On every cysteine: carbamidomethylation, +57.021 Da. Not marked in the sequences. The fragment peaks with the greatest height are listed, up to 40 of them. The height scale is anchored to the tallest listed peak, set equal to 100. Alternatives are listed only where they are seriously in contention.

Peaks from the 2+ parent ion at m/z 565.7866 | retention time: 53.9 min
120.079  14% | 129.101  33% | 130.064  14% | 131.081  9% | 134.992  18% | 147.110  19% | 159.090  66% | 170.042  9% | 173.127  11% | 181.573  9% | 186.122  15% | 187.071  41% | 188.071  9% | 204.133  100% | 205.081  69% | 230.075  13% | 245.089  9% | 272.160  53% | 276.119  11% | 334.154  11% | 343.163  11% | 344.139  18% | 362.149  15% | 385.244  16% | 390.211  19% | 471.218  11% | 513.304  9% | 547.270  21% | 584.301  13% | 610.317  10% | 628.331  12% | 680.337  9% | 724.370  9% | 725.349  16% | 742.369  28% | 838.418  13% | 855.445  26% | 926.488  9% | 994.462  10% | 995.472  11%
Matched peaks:
mz,ion
131.081,a2
187.071,y2-H2O
205.081,y2
230.075,int. DN
272.160,b3
276.119,y3
343.163,int. DNI
385.244,b4
471.218,int. LQDN
513.304,b5
610.317,b6-H2O
628.331,b6
724.370,b7-H2O
725.349,b7-NH3
742.369,b7
838.418,b8-NH3
855.445,b8
926.488,b9
Candidate sequences:
1. SALLQDNIADA: 0.99
Theoretical neutral mass: 1129.5615 Da
Mass error: -2.5 ppm
Bonds covered: 7 of 10
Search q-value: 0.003
Species: Homo sapiens
Precursor neutral mass: 1129.559 Da

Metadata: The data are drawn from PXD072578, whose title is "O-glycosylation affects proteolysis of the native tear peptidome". The sample originates from Homo sapiens. Sample details: material: tear fluid; extract: endogenous peptides (10 kDa filtrate). A protease was not used on the sample before the peptides were measured. Acquisition: HCD on Orbitrap Eclipse.